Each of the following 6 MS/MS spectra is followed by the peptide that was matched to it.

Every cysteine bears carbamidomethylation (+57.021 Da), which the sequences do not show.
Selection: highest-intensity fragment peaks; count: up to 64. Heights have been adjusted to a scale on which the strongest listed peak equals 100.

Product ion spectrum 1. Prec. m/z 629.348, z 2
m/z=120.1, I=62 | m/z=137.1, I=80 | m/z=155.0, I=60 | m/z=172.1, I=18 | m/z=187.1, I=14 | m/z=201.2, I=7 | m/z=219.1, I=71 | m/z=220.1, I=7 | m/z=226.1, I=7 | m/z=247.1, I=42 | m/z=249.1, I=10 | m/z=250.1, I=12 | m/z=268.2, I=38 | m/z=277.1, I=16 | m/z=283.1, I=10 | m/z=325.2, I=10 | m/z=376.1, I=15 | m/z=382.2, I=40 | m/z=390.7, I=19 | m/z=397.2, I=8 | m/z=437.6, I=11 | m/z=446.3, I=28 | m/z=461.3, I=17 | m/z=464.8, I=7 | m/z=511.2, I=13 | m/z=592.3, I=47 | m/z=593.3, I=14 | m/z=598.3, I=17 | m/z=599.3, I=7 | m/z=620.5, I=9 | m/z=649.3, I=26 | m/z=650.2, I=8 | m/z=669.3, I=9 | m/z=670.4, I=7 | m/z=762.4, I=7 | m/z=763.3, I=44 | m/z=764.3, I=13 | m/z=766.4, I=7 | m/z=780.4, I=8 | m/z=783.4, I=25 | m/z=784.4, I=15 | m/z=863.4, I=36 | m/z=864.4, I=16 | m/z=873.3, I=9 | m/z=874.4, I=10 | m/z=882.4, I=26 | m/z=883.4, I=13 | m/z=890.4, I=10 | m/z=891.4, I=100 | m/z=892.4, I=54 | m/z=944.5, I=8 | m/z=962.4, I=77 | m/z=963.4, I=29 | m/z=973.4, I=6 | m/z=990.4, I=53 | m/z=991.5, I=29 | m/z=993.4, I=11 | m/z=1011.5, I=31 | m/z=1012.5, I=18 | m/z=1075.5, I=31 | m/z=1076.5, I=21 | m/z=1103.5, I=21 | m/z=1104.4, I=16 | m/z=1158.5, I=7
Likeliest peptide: R[Label:13C(6)15N(4)]FFMGNQVLK[Label:13C(6)15N(2)]
Confidence: 99%
Formula: C45[13C]12H90N10[15N]6O13S; Calculated monoisotopic mass: 1256.6819 Da; Share of listed intensity explained: 54%; From protein: X-ray repair cross-complementing protein 5 (XRCC5, P13010)
Ion assignments: 155.0 -> y1; 268.2 -> y2; 944.5 -> y8; 461.3 -> b3; 592.3 -> b4; 649.3 -> b5; 763.3 -> b6; 382.2 -> b6++; 891.4 -> b7; 446.3 -> b7++; 990.4 -> b8; 1103.5 -> b9; 137.1 -> y1-H2O; 250.1 -> y2-H2O; 780.4 -> y7-NH3; 873.3 -> b7-H2O; 874.4 -> b7-NH3; 973.4 -> b8-NH3; 620.5 -> parent-H2O++; 120.1 -> immonium F; 593.3 -> b4 13C; 650.2 -> b5 13C; 764.3 -> b6 13C; 892.4 -> b7 13C; 991.5 -> b8 13C; 1104.4 -> b9 13C

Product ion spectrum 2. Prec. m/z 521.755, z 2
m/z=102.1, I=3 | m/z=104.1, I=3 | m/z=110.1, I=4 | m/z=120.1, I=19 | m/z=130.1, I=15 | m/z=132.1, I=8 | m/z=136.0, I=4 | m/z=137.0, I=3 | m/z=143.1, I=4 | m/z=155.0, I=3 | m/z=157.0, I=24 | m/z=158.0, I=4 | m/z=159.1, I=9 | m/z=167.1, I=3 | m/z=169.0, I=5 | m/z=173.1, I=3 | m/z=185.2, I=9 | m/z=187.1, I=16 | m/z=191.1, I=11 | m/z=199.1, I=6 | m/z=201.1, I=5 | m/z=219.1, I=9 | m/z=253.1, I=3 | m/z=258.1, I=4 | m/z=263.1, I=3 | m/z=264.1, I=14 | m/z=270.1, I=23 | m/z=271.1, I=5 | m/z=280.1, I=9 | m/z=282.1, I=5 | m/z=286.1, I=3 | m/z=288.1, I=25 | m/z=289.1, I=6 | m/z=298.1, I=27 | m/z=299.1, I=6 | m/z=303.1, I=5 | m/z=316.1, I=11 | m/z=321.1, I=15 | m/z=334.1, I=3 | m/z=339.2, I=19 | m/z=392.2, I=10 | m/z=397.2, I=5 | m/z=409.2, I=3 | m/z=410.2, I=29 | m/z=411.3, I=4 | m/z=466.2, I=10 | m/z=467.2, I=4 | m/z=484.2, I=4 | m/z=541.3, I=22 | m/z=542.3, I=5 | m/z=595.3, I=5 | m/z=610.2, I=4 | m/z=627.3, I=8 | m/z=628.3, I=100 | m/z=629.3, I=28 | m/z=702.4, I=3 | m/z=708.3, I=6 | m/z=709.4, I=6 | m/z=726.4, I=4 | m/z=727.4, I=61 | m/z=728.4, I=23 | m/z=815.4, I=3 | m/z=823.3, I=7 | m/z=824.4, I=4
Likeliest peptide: EWVSMAGPR[Label:13C(6)15N(4)]
Confidence: 99%
Formula: C39[13C]6H69N9[15N]4O13S; Calculated monoisotopic mass: 1041.4941 Da; Share of listed intensity explained: 62%; From protein: DNA replication licensing factor MCM2 (MCM2, P49736)
Ion assignments: 185.2 -> y1; 282.1 -> y2; 339.2 -> y3; 410.2 -> y4; 541.3 -> y5; 628.3 -> y6; 727.4 -> y7; 316.1 -> b2; 167.1 -> y1-H2O; 264.1 -> y2-H2O; 321.1 -> y3-H2O; 392.2 -> y4-H2O; 610.2 -> y6-H2O; 298.1 -> b2-H2O; 397.2 -> b3-H2O; 484.2 -> b4-H2O; 102.1 -> a1; 288.1 -> a2; 104.1 -> immonium M; 159.1 -> immonium W; 411.3 -> y4 13C; 542.3 -> y5 13C; 629.3 -> y6 13C; 728.4 -> y7 13C

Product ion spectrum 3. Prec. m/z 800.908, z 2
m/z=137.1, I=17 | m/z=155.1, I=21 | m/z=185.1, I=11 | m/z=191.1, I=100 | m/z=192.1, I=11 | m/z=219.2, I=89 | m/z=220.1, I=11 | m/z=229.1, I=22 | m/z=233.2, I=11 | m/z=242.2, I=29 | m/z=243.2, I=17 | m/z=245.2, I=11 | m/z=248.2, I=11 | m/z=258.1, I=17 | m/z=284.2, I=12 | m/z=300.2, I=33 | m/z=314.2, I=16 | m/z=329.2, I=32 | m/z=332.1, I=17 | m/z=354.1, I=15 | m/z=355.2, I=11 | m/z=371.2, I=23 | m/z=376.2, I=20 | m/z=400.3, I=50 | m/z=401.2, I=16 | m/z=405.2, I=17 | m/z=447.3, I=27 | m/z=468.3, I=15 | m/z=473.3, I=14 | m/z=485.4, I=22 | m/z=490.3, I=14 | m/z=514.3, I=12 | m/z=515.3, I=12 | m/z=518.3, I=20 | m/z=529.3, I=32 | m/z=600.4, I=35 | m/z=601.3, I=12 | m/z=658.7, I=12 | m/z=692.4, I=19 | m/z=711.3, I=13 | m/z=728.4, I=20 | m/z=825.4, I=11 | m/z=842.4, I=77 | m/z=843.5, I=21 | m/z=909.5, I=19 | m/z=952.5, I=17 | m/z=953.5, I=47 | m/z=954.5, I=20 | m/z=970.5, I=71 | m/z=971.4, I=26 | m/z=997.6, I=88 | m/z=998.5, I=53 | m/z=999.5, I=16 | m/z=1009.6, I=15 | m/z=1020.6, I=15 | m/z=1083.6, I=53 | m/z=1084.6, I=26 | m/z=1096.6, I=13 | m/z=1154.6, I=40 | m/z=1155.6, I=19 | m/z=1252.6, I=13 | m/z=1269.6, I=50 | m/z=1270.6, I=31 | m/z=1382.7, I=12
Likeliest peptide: AFLDALQNQAEASSK[Label:13C(6)15N(2)]
Confidence: 99%
Formula: C62[13C]6H109N17[15N]2O25; Calculated monoisotopic mass: 1599.7984 Da; Share of listed intensity explained: 65%; From protein: Heat shock protein 75 kDa, mitochondrial (TRAP1, Q12931)
Ion assignments: 155.1 -> y1; 242.2 -> y2; 329.2 -> y3; 400.3 -> y4; 529.3 -> y5; 600.4 -> y6; 728.4 -> y7; 842.4 -> y8; 970.5 -> y9; 1083.6 -> y10; 1154.6 -> y11; 1269.6 -> y12; 1382.7 -> y13; 219.2 -> b2; 332.1 -> b3; 447.3 -> b4; 518.3 -> b5; 137.1 -> y1-H2O; 825.4 -> y8-NH3; 952.5 -> y9-H2O; 953.5 -> y9-NH3; 1252.6 -> y12-NH3; 314.2 -> b3-H2O; 191.1 -> a2; 490.3 -> a5; 401.2 -> y4 13C; 601.3 -> y6 13C; 843.5 -> y8 13C; 954.5 -> y9-NH3 13C; 971.4 -> y9 13C; 1084.6 -> y10 13C; 1155.6 -> y11 13C; 1270.6 -> y12 13C

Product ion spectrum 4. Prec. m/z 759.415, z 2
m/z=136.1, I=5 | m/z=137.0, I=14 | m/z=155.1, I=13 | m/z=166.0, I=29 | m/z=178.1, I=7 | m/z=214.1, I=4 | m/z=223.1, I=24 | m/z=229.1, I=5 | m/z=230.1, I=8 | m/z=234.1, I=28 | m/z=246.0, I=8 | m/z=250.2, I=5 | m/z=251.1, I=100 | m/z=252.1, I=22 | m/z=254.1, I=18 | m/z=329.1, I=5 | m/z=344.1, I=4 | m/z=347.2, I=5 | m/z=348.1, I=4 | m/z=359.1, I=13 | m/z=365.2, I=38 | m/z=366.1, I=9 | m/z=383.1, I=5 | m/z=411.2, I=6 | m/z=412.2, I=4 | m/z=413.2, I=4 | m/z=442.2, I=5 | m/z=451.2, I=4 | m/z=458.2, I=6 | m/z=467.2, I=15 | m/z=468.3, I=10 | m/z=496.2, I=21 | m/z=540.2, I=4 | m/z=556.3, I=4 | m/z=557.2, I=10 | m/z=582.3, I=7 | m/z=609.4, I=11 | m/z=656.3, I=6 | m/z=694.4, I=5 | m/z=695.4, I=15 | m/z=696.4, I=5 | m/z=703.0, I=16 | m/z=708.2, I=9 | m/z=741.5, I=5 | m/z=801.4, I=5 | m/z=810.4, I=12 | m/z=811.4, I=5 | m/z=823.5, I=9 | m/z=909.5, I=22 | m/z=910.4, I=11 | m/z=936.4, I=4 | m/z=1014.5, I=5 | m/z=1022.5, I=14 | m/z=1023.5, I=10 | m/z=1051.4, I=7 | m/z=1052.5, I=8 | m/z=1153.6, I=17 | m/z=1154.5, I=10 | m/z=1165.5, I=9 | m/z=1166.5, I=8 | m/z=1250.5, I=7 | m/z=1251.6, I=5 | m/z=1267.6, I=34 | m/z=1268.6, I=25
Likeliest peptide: LHNMIVDLDNVVK[Label:13C(6)15N(2)]
Confidence: 99%
Formula: C60[13C]6H112N16[15N]2O20S; Calculated monoisotopic mass: 1516.8163 Da; Share of listed intensity explained: 71%; From protein: MICOS complex subunit MIC60 (IMMT, Q16891)
Ion assignments: 155.1 -> y1; 254.1 -> y2; 467.2 -> y4; 582.3 -> y5; 695.4 -> y6; 810.4 -> y7; 909.5 -> y8; 1022.5 -> y9; 1153.6 -> y10; 1267.6 -> y11; 703.0 -> y12++; 251.1 -> b2; 365.2 -> b3; 496.2 -> b4; 609.4 -> b5; 708.2 -> b6; 823.5 -> b7; 936.4 -> b8; 1051.4 -> b9; 1165.5 -> b10; 137.0 -> y1-H2O; 1250.5 -> y11-NH3; 234.1 -> b2-NH3; 347.2 -> b3-H2O; 223.1 -> a2; 366.1 -> b3 13C; 696.4 -> y6 13C; 811.4 -> y7 13C; 910.4 -> y8 13C; 1023.5 -> y9 13C; 1154.5 -> y10 13C; 1251.6 -> y11-NH3 13C; 1268.6 -> y11 13C

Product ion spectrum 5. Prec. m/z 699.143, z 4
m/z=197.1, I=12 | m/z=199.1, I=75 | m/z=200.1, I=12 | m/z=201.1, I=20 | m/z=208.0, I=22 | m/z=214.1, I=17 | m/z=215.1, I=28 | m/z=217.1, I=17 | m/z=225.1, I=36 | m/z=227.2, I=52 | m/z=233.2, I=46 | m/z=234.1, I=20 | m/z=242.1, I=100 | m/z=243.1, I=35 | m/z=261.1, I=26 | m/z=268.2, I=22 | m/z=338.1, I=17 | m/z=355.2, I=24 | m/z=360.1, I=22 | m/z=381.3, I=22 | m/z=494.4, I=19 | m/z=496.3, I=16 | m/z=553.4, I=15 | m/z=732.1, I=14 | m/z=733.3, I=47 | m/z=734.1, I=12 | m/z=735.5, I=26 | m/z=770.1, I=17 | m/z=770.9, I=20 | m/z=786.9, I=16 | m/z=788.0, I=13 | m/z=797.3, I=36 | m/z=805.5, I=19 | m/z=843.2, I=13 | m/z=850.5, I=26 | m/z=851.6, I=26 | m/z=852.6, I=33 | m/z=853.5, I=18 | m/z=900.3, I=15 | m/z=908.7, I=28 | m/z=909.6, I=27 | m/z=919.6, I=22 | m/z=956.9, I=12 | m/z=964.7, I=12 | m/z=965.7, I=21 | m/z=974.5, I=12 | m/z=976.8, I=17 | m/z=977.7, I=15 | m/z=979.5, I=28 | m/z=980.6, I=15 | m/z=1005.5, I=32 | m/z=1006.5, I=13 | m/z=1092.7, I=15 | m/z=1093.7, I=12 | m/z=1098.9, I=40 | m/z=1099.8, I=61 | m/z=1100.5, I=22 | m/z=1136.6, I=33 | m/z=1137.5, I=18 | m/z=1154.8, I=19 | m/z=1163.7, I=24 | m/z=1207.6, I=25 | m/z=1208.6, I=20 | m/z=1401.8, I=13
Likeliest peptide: LQLLEPFDK[Label:13C(6)15N(2)]WDGK[Label:13C(6)15N(2)]DLEDLQILIK[Label:13C(6)15N(2)]
Confidence: 99%
Formula: C111[13C]18H205N23[15N]6O38; Calculated monoisotopic mass: 2792.5426 Da; Share of listed intensity explained: 38%; From protein: Aconitate hydratase, mitochondrial (ACO2, Q99798)
Ion assignments: 268.2 -> y2; 381.3 -> y3; 494.4 -> y4; 735.5 -> y6; 850.5 -> y7; 979.5 -> y8; 1092.7 -> y9; 1207.6 -> y10; 919.6 -> y15++; 1098.9 -> y18++; 733.3 -> y18+++; 1163.7 -> y19++; 242.1 -> b2; 355.2 -> b3; 1154.8 -> y19-H2O++; 225.1 -> b2-NH3; 338.1 -> b3-NH3; 214.1 -> a2; 851.6 -> y14++ or b14++; 980.6 -> y8 13C; 1093.7 -> y9 13C; 1208.6 -> y10 13C

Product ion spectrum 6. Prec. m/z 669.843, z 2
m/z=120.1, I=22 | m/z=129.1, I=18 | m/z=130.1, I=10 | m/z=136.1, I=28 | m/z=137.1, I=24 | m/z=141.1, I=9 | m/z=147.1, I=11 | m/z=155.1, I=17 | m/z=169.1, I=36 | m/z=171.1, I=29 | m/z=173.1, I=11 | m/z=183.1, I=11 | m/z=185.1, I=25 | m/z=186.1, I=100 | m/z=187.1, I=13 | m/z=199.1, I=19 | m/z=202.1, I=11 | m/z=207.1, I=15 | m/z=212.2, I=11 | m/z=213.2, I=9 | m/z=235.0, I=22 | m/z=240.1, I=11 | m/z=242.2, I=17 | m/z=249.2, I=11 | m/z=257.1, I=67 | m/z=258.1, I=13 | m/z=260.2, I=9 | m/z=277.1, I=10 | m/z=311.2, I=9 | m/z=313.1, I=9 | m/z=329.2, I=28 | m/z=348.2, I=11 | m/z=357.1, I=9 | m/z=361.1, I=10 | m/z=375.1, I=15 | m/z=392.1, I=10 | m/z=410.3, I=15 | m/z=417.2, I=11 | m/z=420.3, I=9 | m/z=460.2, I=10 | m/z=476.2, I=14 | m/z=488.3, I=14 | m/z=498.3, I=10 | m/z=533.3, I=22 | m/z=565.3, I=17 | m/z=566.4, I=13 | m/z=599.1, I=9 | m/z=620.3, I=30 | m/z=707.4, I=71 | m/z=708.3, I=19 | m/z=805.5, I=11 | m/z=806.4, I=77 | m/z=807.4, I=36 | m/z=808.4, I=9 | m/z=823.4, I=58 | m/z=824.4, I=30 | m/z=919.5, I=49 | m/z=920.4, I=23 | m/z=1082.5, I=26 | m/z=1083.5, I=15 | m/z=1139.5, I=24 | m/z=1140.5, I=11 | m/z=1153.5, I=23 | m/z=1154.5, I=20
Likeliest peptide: GQAYIVSSGFSSK[Label:13C(6)15N(2)]
Confidence: 99%
Formula: C53[13C]6H91N13[15N]2O20; Calculated monoisotopic mass: 1337.6707 Da; Share of listed intensity explained: 56%; From protein: 52 kDa repressor of the inhibitor of the protein kinase (THAP12, O43422)
Ion assignments: 155.1 -> y1; 242.2 -> y2; 329.2 -> y3; 476.2 -> y4; 620.3 -> y6; 707.4 -> y7; 806.4 -> y8; 919.5 -> y9; 1082.5 -> y10; 1153.5 -> y11; 186.1 -> b2; 257.1 -> b3; 169.1 -> b2-NH3; 240.1 -> b3-NH3; 392.1 -> a4; 533.3 -> y5 or b5; 120.1 -> immonium F; 136.1 -> immonium Y; 708.3 -> y7 13C; 807.4 -> y8 13C; 920.4 -> y9 13C; 1083.5 -> y10 13C; 1154.5 -> y11 13C

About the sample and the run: Origin (species): Homo sapiens. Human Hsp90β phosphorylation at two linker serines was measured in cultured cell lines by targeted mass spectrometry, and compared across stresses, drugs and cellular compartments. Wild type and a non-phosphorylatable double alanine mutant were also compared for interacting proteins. Measured on Orbitrap Fusion. Fragments were measured at unit resolution, so match them within 0.5 m/z.